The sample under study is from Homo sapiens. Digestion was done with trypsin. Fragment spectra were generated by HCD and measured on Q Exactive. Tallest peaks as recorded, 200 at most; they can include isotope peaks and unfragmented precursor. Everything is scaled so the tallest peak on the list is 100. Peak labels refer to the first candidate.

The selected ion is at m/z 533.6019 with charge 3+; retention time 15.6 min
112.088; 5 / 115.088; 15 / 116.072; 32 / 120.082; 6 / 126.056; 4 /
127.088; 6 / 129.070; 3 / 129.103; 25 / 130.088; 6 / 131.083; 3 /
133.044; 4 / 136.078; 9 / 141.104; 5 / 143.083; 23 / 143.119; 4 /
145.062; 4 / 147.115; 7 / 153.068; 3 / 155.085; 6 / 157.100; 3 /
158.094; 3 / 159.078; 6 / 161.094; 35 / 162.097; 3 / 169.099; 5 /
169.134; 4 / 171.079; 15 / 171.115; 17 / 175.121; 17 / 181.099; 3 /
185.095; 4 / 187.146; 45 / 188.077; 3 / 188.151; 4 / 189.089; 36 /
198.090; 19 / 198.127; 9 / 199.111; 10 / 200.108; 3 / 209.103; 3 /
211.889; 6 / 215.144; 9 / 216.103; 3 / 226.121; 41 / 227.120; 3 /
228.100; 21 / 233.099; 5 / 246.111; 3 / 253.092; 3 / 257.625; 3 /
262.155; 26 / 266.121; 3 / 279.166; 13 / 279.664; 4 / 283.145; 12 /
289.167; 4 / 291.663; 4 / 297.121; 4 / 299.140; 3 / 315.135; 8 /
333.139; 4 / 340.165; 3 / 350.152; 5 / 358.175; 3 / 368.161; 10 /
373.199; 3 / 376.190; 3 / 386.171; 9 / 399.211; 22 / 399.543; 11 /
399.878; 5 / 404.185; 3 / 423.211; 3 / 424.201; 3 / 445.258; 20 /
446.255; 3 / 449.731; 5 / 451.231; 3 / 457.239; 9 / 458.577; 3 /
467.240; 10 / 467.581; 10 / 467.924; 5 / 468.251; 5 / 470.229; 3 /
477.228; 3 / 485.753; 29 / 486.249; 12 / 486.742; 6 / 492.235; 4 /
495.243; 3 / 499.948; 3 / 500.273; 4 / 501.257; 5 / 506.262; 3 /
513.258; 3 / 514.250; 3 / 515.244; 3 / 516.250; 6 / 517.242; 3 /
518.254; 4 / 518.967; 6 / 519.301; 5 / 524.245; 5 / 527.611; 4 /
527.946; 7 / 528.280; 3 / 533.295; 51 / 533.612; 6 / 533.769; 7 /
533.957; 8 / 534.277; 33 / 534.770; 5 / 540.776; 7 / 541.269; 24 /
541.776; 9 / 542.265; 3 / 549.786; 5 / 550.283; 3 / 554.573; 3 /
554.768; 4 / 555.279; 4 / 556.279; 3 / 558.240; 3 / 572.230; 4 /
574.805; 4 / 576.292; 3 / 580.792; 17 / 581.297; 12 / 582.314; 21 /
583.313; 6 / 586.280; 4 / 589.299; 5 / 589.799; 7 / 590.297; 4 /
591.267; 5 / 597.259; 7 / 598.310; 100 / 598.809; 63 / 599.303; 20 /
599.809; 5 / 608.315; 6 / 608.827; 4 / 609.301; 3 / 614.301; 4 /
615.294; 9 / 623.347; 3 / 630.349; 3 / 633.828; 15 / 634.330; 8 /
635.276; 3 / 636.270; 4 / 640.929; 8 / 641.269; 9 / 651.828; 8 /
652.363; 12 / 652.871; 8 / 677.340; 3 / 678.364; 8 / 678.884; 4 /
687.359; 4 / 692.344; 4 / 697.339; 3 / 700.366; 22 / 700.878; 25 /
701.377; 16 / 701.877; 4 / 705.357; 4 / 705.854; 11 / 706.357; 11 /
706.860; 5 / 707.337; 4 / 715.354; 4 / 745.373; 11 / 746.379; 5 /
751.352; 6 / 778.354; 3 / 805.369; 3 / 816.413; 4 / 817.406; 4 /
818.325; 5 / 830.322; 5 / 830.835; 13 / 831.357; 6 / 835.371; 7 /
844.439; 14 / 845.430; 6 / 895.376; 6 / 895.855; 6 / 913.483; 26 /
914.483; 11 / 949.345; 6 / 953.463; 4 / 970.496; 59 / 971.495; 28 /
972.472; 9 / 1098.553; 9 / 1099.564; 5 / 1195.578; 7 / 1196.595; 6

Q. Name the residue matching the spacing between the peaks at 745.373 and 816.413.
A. The interval measures 71.040 and matches alanine (A), residue mass 71.037.

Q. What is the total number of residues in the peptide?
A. The peptide is 16 residues long.

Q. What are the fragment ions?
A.
- 598.310: y11++
- 598.809: y11++ 13C
- 970.496: y9
- 226.121: int PQ
- 189.089: b2
- 161.094: a2
- 485.753: y9++
- 971.495: y9 13C
- 913.483: y8
- 129.103: int GV-CO
- 541.269: y10-NH3++
- 582.314: y5
- 228.100: b3-H2O
- 445.258: y4
- 175.121: y1
- 633.828: y12++
- 171.079: b2-H2O
- 283.145: y5-NH3++
- 745.373: y6
- 705.854: y14++
- 706.357: y14++ 13C
- 914.483: y8 13C
- 457.239: y8++
- 1098.553: y10
- 541.776: y10-NH3++ 13C
- 198.127: int PQ-CO
- 136.078: imm(Y)
- 386.171: b5-H2O
- 634.330: y12++ 13C
- 315.135: b4-H2O
- 589.799: y11-NH3++
- 127.088: int GP-CO
- 583.313: y5 13C
- 159.078: int TG
- 155.085: int GP
- 549.786: y10++
- 169.099: int AP
- 746.379: y6 13C
- 1099.564: y10 13C
- 112.088: imm(R-NH3)
- 141.104: int AP-CO
- 706.860: y14++ 13C2
- 816.413: y7
- 590.297: y11-NH3++ 13C
- 291.663: y5++
- 953.463: y9-NH3
- 333.139: b4
- 145.062: int GS
- 289.167: y2
- 614.301: int PQGPAY
- 404.185: b5
- 697.339: y14-NH3++
- 677.340: y13++
- 376.190: a5
- 131.083: int TG-CO
- 157.100: int GV
- 158.094: y1-NH3
- 550.283: y10++ 13C
- 162.097: a2 13C
- 373.199: y6++
- 246.111: b3

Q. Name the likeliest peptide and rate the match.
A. STGSAPQGPAYHGVNR (0.99)

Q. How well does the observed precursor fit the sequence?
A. Error +15.1 ppm vs. calculated m/z 533.5938.